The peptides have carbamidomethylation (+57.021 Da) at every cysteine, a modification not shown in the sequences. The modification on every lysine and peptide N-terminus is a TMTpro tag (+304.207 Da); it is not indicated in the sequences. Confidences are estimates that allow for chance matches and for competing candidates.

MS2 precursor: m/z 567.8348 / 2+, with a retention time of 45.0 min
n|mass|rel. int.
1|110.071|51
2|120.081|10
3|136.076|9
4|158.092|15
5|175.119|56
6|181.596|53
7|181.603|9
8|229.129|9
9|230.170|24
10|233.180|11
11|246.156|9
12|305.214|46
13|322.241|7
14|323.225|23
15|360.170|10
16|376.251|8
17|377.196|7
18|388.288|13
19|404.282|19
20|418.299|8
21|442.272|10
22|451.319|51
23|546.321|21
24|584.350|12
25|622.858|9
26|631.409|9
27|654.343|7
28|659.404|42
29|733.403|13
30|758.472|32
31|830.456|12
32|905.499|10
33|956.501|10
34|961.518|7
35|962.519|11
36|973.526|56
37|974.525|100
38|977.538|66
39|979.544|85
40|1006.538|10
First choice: PSGLVMAR
Estimated probability: 99%
Modified residues: only the fixed ones
Share of listed intensity explained: 28%
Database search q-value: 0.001
Protein match: Dual specificity mitogen-activated protein kinase kinase 1 (Map2k1, P31938)
Residues: 89-96
Species: Mus musculus
Residues the ladder does not order: S2-G3
Fragment matches:
175.119: y1
246.156: y2
377.196: y3
733.403: y7
546.321: b3
659.404: b4
758.472: b5
158.092: y1-NH3
229.129: y2-NH3
360.170: y3-NH3
631.409: a4
305.214: intact tag

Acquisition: Sample organism: Mus musculus. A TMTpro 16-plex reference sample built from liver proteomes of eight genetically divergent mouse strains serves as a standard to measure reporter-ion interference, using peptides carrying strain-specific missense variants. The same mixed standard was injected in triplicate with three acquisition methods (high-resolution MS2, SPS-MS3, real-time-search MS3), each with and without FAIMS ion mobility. Digestion was done with trypsin. The mass spectrometer used was Orbitrap Eclipse, with HCD as the fragmentation method.